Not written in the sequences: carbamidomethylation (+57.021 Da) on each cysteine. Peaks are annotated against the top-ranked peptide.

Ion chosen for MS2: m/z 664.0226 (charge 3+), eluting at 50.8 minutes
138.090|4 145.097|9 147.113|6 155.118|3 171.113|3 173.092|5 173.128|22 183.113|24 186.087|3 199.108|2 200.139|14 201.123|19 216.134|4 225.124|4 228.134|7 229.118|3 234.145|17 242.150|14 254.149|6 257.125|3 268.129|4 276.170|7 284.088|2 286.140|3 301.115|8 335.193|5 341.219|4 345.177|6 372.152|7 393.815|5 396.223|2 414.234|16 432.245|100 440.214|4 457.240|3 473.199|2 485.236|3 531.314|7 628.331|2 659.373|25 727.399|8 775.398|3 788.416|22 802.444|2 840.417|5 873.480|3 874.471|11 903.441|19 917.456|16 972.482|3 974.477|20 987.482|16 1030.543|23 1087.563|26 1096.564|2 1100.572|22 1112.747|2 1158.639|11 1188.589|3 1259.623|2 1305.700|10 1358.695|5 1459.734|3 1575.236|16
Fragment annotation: 147.11 (y1+ +K), 234.15 (y2+ +S), 335.19 (y3+ +T), 432.25 (y4+ +P), 531.31 (y5+ +V), 659.37 (y7+ +GA), 788.42 (y8+ +E), 917.46 (y9+ +E), 1030.54 (y10+ +I), 1158.64 (y11+ +K), 1305.70 (y12+ +F), 201.12 (b2+ +VT), 457.24 (b5+ +AGQ), 1459.73 (b14+), 216.13 (y2-H2O+), 414.23 (y4-H2O+), 183.11 (b2-H2O+), 254.15 (b3-H2O+), 440.21 (b5-NH3+), 173.13 (a2+), 145.10 (internal TA-CO), 171.11 (internal AV), 173.09 (internal TA), 186.09 (internal GQ), 199.11 (internal PT), 228.13 (internal GAV), 229.12 (internal DI), 257.13 (internal AGQ), 268.13 (internal PTS-H2O), 276.17 (internal FK), 286.14 (internal PTS), 301.12 (internal GQD), 372.15 (internal AGQD)
Interpretation: VTAGQDIFKIEEGAVPTSK
Confidence: 0.99
Modifications: none
Formula: C88H144N22O30
Monoisotopic mass: 1989.0419 Da
Bonds covered: 13 of 18
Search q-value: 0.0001
Observed mass: 1989.046 Da
Order taken from the database: V1-T2, A3-Q5, D6-I7, G13-A14

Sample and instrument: Species sampled: Schistosoma mansoni. Conditions of this sample: material: esophageal fragment; time: adult, 45 days after mouse infection. Digested with trypsin.